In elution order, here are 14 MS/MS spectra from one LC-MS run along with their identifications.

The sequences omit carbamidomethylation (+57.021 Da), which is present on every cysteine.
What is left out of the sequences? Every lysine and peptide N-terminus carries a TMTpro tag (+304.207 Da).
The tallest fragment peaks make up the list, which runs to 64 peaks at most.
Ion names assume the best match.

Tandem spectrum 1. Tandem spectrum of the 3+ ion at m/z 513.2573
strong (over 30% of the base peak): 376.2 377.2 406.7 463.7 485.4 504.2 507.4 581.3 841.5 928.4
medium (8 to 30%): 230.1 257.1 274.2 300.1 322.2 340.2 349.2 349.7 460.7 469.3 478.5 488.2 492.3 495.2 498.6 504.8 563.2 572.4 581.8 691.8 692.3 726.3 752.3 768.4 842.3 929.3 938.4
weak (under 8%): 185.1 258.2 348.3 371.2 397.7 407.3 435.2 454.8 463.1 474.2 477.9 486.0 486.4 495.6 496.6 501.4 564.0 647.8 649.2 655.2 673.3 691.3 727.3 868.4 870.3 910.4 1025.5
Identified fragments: 257.1 b2²⁺ | 348.3 a1 | 349.2 b4²⁺ | 376.2 b1 | 377.2 y3 | 397.7 b5-H2O²⁺ | 406.7 b5²⁺ | 474.2 y4-H2O | 485.4 a2 | 488.2 b6²⁺ | 492.3 y4 | 495.2 b2-H2O | 504.2 y9-H2O²⁺ | 507.4 precursor-H2O³⁺ | 563.2 y5 | 572.4 b8-H2O²⁺ | 581.3 b8²⁺ | 673.3 b10-H2O²⁺ | 726.3 y6 | 727.3 y6 iso1 | 841.5 y7 | 842.3 y7 iso1 | 910.4 y8-H2O | 928.4 y8 | 929.3 y8 iso1 | 1025.5 y9
Possible peptides:
1) AHPSDYADTTR - firm, 99%
Modifications: only the fixed ones
Formula: C59[13C]7H101N17[15N]2O23
Observed mass: 1536.750 Da
Residues whose order the peaks leave open: T9-R11

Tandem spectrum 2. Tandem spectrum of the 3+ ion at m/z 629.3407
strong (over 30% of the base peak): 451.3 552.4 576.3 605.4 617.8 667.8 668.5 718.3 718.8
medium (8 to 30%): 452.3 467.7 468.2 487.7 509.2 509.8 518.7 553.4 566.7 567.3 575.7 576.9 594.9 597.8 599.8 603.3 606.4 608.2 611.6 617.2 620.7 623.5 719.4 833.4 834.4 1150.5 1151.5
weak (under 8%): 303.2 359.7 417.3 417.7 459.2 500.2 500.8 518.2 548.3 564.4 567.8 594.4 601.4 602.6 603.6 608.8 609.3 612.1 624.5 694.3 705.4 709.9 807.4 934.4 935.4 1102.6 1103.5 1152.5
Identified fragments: 451.3 y1 | 452.3 y1 iso1 | 467.7 b6²⁺ or y6-H2O²⁺ | 552.4 y2 | 553.4 y2 iso1 | 566.7 b8-H2O²⁺ | 576.3 b8²⁺ | 605.4 y3-H2O | 606.4 y3-H2O iso1 | 667.8 b10²⁺ | 705.4 b4 | 718.8 b11²⁺ | 833.4 b5 | 834.4 b5 iso1 | 934.4 b6 | 1150.5 b8 | 1151.5 b8 iso1
Possible peptides:
1) GNNDQTTDLATK - firm, 99%
Modifications: only the fixed ones
Formula: C66[13C]14H134N18[15N]4O29
Observed mass: 1885.000 Da
Residues whose order the peaks leave open: G1-D4, T7-D8, L9-A10

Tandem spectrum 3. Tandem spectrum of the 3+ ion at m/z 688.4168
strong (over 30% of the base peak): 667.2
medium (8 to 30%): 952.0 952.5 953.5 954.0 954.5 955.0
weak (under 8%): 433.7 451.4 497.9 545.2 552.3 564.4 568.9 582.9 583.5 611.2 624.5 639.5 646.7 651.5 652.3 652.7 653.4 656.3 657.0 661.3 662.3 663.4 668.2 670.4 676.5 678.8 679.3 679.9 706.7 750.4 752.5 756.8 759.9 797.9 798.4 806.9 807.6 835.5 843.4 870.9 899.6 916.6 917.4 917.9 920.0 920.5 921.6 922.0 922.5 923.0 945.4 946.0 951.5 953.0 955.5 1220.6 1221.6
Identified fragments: 451.4 y1 | 564.4 y2 | 582.9 b5²⁺ | 651.5 y3 | 652.3 y3 iso1 | 656.3 b6²⁺ | 752.5 y4
Possible peptides:
1) KEQGLM[Oxidation]TSIK - good, 90%
Modifications: oxidation on M6
Formula: C72[13C]21H162N16[15N]6O26S
Observed mass: 2062.229 Da
Residues whose order the peaks leave open: K1-L5

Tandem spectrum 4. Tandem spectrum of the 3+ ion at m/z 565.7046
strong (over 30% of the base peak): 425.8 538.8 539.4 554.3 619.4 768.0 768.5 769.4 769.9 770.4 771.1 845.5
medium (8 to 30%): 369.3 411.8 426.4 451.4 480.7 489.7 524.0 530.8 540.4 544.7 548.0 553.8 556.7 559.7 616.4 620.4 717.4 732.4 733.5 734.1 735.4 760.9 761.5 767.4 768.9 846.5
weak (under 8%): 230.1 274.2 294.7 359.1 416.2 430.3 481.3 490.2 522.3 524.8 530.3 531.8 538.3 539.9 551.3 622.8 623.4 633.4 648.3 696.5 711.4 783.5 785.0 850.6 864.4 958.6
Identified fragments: 369.3 b1²⁺ | 425.8 b2²⁺ | 451.4 y1 | 522.3 y2 | 538.8 b4²⁺ | 559.7 precursor-H2O³⁺ | 619.4 y3 | 620.4 y3 iso1 | 622.8 b6²⁺ | 845.5 y5 | 846.5 y5 iso1 | 850.6 b2 | 958.6 y6
Possible peptides:
1) KLPEPAK - firm, 99%
Modifications: only the fixed ones
Formula: C60[13C]21H138N12[15N]6O19
Observed mass: 1694.092 Da
Residues whose order the peaks leave open: P3-E4

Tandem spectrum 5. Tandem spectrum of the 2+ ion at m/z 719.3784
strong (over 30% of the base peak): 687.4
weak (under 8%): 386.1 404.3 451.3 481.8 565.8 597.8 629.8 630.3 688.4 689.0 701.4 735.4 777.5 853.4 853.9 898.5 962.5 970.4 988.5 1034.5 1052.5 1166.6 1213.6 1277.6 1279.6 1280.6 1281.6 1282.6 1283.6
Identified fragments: 386.1 y3 | 1052.5 b6
Possible peptides:
1) VM[Oxidation]IICDNPR - good, 90%
Modifications: oxidation on M2
Formula: C54[13C]7H105N15[15N]2O18S2
Observed mass: 1436.742 Da
Residues whose order the peaks leave open: V1-D6, N7-R9

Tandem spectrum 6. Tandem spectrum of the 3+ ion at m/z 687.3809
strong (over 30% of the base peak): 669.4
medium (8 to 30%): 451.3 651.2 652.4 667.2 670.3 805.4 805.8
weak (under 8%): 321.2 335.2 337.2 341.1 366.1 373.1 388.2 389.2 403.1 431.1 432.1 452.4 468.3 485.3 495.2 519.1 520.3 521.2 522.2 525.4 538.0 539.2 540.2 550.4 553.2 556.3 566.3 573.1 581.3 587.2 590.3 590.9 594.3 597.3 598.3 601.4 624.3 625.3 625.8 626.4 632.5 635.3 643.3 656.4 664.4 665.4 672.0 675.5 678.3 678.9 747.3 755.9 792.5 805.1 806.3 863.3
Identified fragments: 451.3 y1 | 452.4 y1 iso1 | 664.4 y3 | 805.4 b13²⁺
Possible peptides:
1) LCSVTGSTSAQNVK - good, 90%
Modifications: only the fixed ones
Formula: C74[13C]14H152N20[15N]4O29S
Observed mass: 2059.121 Da
Residues whose order the peaks leave open: L1-Q11, N12-V13

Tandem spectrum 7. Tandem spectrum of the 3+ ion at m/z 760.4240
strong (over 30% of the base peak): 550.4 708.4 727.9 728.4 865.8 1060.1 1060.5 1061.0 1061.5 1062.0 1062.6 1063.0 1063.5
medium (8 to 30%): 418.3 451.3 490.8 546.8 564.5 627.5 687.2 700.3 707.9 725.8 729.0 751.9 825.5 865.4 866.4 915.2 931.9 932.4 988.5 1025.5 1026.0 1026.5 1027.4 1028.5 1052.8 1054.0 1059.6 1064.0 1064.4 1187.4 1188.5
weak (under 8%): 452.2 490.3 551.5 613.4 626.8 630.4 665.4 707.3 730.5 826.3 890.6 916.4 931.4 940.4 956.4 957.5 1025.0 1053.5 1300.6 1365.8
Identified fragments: 418.3 b1 | 451.3 y1 | 452.2 y1 iso1 | 490.3 b3²⁺ | 546.8 b4²⁺ | 550.4 y2 | 551.5 y2 iso1 | 626.8 b5²⁺ | 665.4 y3 | 728.4 b7²⁺ | 825.5 y4 | 826.3 y4 iso1 | 865.8 b9²⁺ | 915.2 b10²⁺ | 931.9 y10²⁺ | 940.4 y5 | 1027.4 y6 | 1187.4 y7 | 1300.6 y8
Possible peptides:
1) IKELCSDCDVK - firm, 99%
Modifications: only the fixed ones
Formula: C79[13C]21H170N18[15N]6O30S2
Observed mass: 2278.250 Da
Residues whose order the peaks leave open: K2-E3

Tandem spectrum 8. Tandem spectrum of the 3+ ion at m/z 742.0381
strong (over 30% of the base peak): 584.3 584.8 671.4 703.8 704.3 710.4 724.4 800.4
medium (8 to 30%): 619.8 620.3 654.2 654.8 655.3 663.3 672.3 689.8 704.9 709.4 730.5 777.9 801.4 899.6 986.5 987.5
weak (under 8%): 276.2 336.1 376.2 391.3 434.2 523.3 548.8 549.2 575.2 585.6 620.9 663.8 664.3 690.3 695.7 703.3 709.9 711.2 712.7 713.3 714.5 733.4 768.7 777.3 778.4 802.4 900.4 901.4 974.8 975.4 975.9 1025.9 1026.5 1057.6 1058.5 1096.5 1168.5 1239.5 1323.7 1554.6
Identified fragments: 276.2 y2 | 376.2 b1 | 523.3 b2 | 584.3 b8²⁺ | 619.8 b9²⁺ or y12-H2O²⁺ | 654.8 b10-H2O²⁺ or b10-NH3²⁺ | 663.3 b10²⁺ | 671.4 y6 | 672.3 y6 iso1 | 704.3 b11-H2O²⁺ | 709.4 b3 | 800.4 y7 | 801.4 y7 iso1 | 899.6 y8 | 900.4 y8 iso1 | 986.5 y9 | 1057.6 y10 | 1096.5 b7
Possible peptides:
1) AM[Oxidation]WGSDQAASVEPQGLTR - firm, 99%
Modifications: oxidation on M2
Formula: C88[13C]7H151N25[15N]2O32S
Observed mass: 2223.092 Da
Residues whose order the peaks leave open: G4-Q7, P13-L16, T17-R18

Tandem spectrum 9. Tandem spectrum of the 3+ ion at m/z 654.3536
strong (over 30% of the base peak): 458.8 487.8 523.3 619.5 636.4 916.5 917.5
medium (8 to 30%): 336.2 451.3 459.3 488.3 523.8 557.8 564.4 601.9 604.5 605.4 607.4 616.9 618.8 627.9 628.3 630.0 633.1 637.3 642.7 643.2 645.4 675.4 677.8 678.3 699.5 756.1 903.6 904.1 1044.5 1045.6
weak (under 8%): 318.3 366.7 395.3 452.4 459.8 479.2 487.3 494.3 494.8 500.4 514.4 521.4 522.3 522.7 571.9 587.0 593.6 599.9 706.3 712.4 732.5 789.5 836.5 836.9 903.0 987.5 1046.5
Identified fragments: 458.8 y8²⁺ | 487.8 b8²⁺ | 494.3 y9²⁺ | 522.7 y10²⁺ | 571.9 b10²⁺ | 587.0 y11²⁺ | 604.5 b3 | 607.4 y5 | 619.5 b11-H2O²⁺ | 628.3 b11²⁺ | 675.4 b4 | 677.8 b12²⁺ | 706.3 y6 | 732.5 b5 | 789.5 b6 | 836.5 b15²⁺ | 916.5 y8 | 987.5 y9 | 1044.5 y10 | 1045.6 b9 | 1046.5 b9 iso1
Possible peptides:
1) DIAAGGQGAPLVSMVDR - firm, 99%
Modifications: only the fixed ones
Formula: C77[13C]7H142N22[15N]2O27S
Observed mass: 1960.039 Da
Residues whose order the peaks leave open: D1-A3, S13-V15, D16-R17

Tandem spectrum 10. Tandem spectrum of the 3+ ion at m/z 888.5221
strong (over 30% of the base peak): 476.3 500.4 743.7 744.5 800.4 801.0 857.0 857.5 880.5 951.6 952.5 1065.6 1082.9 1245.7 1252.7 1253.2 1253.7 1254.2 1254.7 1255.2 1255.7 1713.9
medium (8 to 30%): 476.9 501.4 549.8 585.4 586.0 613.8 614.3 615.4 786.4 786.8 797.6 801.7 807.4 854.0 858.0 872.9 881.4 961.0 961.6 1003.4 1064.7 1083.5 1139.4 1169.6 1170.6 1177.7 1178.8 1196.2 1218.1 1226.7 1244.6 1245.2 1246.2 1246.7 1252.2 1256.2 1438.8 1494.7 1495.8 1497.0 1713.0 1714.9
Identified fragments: 476.3 b3²⁺ or y8²⁺ | 500.4 y4 | 501.4 y4 iso1 | 549.8 b4²⁺ | 585.4 b5²⁺ | 613.8 b6²⁺ | 615.4 y5 | 797.6 b16³⁺ | 800.4 b9²⁺ | 857.0 y15²⁺ or b10²⁺ | 880.5 y7 | 881.4 y7 iso1 | 951.6 y8 or b3 | 961.0 b12²⁺ | 1064.7 y9 | 1082.9 b14²⁺ | 1139.4 b15²⁺ | 1169.6 b5 | 1170.6 b5 iso1 | 1177.7 y10 | 1178.8 y10 iso1 | 1226.7 b6 | 1245.7 b17²⁺ | 1494.7 y13 | 1713.0 y15 or b10
Possible peptides:
1) KVDFAGPYLLAHQDLLVR - firm, 99%
Modifications: only the fixed ones
Formula: C112[13C]14H201N27[15N]4O31
Observed mass: 2662.544 Da
Residues whose order the peaks leave open: K1-F4, P7-Y8, L10-A11

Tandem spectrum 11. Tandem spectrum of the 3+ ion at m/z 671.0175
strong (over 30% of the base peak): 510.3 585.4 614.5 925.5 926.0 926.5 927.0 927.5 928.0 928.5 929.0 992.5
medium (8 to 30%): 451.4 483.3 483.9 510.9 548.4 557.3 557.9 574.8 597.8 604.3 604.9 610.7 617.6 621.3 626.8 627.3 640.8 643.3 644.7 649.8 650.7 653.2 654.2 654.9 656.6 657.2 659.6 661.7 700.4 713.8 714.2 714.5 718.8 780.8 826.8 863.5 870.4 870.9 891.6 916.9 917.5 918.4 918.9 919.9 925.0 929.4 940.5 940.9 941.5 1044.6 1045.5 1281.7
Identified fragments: 510.3 y8²⁺ | 548.4 b2 | 574.8 y9²⁺ | 585.4 y5 | 656.6 b7²⁺ | 700.4 y6 | 714.2 b8²⁺ | 863.5 b4 | 870.4 b11²⁺ | 918.9 b12²⁺ | 992.5 b5
Possible peptides:
1) GWWEEYRDILSPR - good, 90%
Modifications: only the fixed ones
Formula: C87[13C]7H136N22[15N]2O25
Observed mass: 2010.031 Da
Residues whose order the peaks leave open: G1-W2, W3-E4, Y6-R7, I9-S11

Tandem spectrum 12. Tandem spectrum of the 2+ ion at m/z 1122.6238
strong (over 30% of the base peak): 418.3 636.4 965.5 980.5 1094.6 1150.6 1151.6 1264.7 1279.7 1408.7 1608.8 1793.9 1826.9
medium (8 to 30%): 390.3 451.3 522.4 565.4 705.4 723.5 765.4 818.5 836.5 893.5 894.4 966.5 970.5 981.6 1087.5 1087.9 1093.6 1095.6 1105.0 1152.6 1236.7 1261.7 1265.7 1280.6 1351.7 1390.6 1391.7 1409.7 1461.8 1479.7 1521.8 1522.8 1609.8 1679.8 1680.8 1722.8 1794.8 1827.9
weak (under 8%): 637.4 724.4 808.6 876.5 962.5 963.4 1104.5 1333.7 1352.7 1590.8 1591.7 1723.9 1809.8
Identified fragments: 390.3 a1 | 418.3 b1 | 451.3 y1 | 522.4 y2 | 565.4 b2 | 636.4 y3 or b3 | 705.4 b4-H2O | 723.5 b4 | 724.4 b4 iso1 | 765.4 y4 | 808.6 a5 | 818.5 b5-H2O | 836.5 b5 | 876.5 y5-NH3 | 893.5 y5 | 894.4 y5 iso1 | 962.5 y6-H2O | 963.4 y6-NH3 | 965.5 b6 | 966.5 b6 iso1 | 980.5 y6 | 981.6 y6 iso1 | 1093.6 y7 | 1094.6 b7 | 1095.6 b7 iso1 | 1150.6 y8 | 1236.7 a9 | 1261.7 y9-H2O | 1264.7 b9 | 1265.7 b9 iso1 | 1279.7 y9 | 1280.6 y9 iso1 | 1333.7 b10-H2O | 1351.7 b10 | 1352.7 b10 iso1 | 1390.6 y10-H2O | 1408.7 y10 | 1409.7 y10 iso1 | 1461.8 b11-H2O | 1479.7 b11 | 1521.8 y11 | 1522.8 y11 iso1 | 1608.8 y12 | 1609.8 y12 iso1 | 1679.8 y13 | 1680.8 y13 iso1 | 1722.8 b13 | 1723.9 b13 iso1 | 1793.9 b14 | 1794.8 b14 iso1 | 1809.8 y14-NH3 | 1826.9 y14 | 1827.9 y14 iso1
Possible peptides:
1) IFASIEEGISQENAK - firm, 99%
Modifications: only the fixed ones
Formula: C87[13C]14H164N20[15N]4O32
Observed mass: 2243.233 Da
Residues whose order the peaks leave open: E12-N13

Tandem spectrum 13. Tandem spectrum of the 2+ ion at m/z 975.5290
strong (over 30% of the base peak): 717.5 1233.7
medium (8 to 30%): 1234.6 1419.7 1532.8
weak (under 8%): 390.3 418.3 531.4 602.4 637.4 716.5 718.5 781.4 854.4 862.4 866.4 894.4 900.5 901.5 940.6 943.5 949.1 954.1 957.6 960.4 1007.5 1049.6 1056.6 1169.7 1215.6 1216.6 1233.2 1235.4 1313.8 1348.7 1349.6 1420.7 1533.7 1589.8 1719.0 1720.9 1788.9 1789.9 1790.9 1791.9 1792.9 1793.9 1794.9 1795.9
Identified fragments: 390.3 a1 | 418.3 b1 | 531.4 b2 | 602.4 b3 | 717.5 b4 | 718.5 b4 iso1 | 781.4 y7 | 894.4 y8 | 943.5 b6 | 1007.5 y9 | 1056.6 b7 | 1169.7 b8 | 1215.6 y11-H2O | 1233.7 y11 | 1234.6 y11 iso1 | 1313.8 b10 | 1348.7 y12 | 1349.6 y12 iso1 | 1419.7 y13 | 1420.7 y13 iso1 | 1532.8 y14 | 1533.7 y14 iso1 | 1719.0 b13
Possible peptides:
1) LLADPELLGSFEEGR - firm, 99%
Modifications: only the fixed ones
Formula: C81[13C]7H141N19[15N]2O28
Observed mass: 1949.043 Da
Residues whose order the peaks leave open: P5-E6, G9-S10, F11-E13, G14-R15

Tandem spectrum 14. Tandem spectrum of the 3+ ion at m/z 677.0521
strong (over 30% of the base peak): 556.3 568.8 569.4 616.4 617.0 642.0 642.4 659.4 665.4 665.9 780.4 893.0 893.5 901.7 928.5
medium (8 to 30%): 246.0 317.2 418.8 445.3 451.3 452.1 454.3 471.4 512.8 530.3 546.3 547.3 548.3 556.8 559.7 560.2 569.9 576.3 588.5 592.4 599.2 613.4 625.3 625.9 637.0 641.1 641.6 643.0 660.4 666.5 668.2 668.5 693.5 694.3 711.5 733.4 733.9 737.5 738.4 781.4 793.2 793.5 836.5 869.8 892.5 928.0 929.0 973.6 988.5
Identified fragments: 246.0 y2 | 317.2 y3 | 445.3 y4 | 546.3 y5 | 568.8 b8²⁺ | 616.4 b9-H2O²⁺ | 625.3 b9²⁺ | 693.5 y6 | 694.3 y6 iso1 | 737.5 b4 | 738.4 b4 iso1 | 780.4 y7 | 781.4 y7 iso1 | 793.2 b12²⁺ | 836.5 b5 | 893.0 b14²⁺ | 893.5 y8 | 928.5 b15²⁺
Possible peptides:
1) TFLAVAQTLSFTQAAR - good, 90%
Modifications: only the fixed ones
Formula: C86[13C]7H150N22[15N]2O26
Observed mass: 2028.134 Da
Residues whose order the peaks leave open: T1-A4, A6-T8

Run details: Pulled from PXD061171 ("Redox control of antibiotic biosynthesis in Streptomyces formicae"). Sample origin: Streptomyces formicae. Recorded for this sample: material: whole-cell biomass; medium: SFM agar; time: 5 days growth. The sample was digested using trypsin. Fragmentation was carried out by CID, with Orbitrap Eclipse as the instrument. Fragments were measured at unit resolution, so match them within 0.5 m/z.